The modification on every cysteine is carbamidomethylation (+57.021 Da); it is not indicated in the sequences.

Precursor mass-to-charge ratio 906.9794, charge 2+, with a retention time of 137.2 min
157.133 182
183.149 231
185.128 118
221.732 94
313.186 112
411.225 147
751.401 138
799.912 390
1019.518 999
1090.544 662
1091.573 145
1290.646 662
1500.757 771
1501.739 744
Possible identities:
1. ALQPIAEAPLAGETEFR [strong]
Formula: C81H129N21O26; Precursor mass error: +1.4 ppm; Organism: Pseudomonas aeruginosa; Termini: one end was not made by the enzyme; Order not shown by the fragments: A1-L2, P4-I5, A6-E7, P9-R17
Fragment matches:
a2: 157.133
b2: 185.128
b3: 313.186
int PIAE: 411.225
y9: 1019.518
y10: 1090.544
y12: 1290.646
y14: 1500.757

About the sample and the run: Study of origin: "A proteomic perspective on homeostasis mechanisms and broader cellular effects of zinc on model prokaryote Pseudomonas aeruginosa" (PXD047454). Sample source (organism): Pseudomonas aeruginosa PAO1. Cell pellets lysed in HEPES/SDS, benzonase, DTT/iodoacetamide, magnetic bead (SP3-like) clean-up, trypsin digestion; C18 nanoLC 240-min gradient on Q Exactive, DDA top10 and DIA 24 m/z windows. Recorded for this sample: material: cells; medium: M9 minimal medium; time: 16 h (mid-log phase). Digestion: trypsin. Instrument = Q Exactive.